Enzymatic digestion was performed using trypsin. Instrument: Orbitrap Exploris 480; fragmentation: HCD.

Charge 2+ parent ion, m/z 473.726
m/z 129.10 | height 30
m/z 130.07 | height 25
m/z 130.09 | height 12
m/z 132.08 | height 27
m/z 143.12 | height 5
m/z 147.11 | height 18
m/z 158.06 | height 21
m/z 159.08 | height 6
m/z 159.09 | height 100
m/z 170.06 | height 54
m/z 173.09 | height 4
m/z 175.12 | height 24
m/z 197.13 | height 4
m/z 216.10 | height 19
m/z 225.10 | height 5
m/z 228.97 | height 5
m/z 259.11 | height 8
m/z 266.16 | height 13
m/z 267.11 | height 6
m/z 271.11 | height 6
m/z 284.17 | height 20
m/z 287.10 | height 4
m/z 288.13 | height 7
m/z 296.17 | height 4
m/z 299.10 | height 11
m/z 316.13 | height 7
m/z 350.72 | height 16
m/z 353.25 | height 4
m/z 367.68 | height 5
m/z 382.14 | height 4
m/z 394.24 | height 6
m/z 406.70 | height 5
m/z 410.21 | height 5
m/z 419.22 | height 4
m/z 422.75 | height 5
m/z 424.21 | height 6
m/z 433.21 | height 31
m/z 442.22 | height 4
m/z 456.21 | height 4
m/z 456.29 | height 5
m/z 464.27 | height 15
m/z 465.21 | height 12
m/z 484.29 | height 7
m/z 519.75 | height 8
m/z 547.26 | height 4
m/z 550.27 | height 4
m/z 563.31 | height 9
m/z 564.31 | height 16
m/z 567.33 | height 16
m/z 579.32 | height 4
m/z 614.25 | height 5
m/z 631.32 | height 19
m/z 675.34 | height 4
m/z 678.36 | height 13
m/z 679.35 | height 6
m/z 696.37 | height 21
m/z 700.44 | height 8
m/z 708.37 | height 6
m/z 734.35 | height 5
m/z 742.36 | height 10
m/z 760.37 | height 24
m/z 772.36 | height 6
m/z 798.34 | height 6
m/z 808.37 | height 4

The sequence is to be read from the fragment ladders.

The precursor's neutral mass is 945.437 Da, given m/z 473.726 and charge 2+.

y series read C-terminus first; origin at water plus a proton (19.018):
y1 147.11: +128.09 = K
y2 284.17: +137.06 = H
y4 484.29: +200.12 = a gap that may be L/I + S, or T + V (this step gives no order)
y5 631.32: +147.03 = M(+15.99)
y6 760.37: +129.05 = E
The whole peptide (MH+) lies 186.07 above the last y ion, matching W

Putting the steps together: WEM[Oxidation]{200.12}HK. This is not a full sequence.

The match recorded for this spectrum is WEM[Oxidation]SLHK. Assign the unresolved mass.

200.12: SL, 200.116 by calculation
The whole peptide comes to 945.438 Da, against 945.437 measured.

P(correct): 0.99
Peak annotations:
m/z 159.09: imm(W)
m/z 129.10: y1-H2O
m/z 760.37: y6
m/z 696.37: y6-CH4SO
m/z 284.17: y2
m/z 631.32: y5
m/z 147.11: y1
m/z 567.33: y5-CH4SO
m/z 266.16: y2-H2O
m/z 465.21: parent-NH3^2
m/z 130.09: y1-NH3
m/z 742.36: y6-H2O
m/z 484.29: y4
m/z 316.13: b2
m/z 288.13: a2